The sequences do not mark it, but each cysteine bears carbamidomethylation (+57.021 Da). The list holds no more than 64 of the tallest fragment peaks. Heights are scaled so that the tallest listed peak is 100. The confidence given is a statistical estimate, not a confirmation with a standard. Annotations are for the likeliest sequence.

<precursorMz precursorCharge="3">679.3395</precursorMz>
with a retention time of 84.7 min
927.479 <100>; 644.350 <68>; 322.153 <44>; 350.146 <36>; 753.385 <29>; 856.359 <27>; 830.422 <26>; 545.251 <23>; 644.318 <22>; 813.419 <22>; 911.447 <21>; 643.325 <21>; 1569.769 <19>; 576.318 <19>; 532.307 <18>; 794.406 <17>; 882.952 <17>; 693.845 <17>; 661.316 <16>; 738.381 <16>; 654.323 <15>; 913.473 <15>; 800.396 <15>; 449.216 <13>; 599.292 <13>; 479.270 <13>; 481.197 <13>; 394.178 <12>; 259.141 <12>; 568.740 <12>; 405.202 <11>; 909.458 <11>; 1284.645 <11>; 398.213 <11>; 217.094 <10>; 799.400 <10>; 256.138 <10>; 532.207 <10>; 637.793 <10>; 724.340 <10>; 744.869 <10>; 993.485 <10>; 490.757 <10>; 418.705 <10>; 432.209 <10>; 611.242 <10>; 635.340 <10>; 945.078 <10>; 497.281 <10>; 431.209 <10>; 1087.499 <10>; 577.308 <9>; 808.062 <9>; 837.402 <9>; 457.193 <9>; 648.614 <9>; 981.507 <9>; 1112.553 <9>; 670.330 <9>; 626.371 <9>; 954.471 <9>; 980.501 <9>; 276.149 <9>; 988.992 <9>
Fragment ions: 398.213: y3+; 497.281: y4+; 644.350: y5+; 830.422: y6+; 927.479: y7+; 1112.553: y9+; 1284.645: y11+; 744.869: y13++; 794.406: y14++; 350.146: b2+; 449.216: b3+; 479.270: y4-H2O+; 431.209: b3-H2O+; 322.153: a2+; 644.318: internal PWFVN
Rank 1: WYVVGFATNAPWFVNHK
Assignment confidence: high
Also possible: -
Molecular formula: C101H134N24O22 | Matched intensity: 38% | Protein: Prostaglandin D2 synthase b, tandem duplicate 1 (LOC116038036, A0A8C9X7M2) | Precursor neutral mass: 2034.997 Da | Residues the ladder does not order: W1-Y2, G5-F6, A7-T8, N9-A10, N15-K17

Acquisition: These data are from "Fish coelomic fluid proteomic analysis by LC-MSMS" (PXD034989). The digest was prepared with trypsin. The experiment used timsTOF Pro as its mass spectrometer.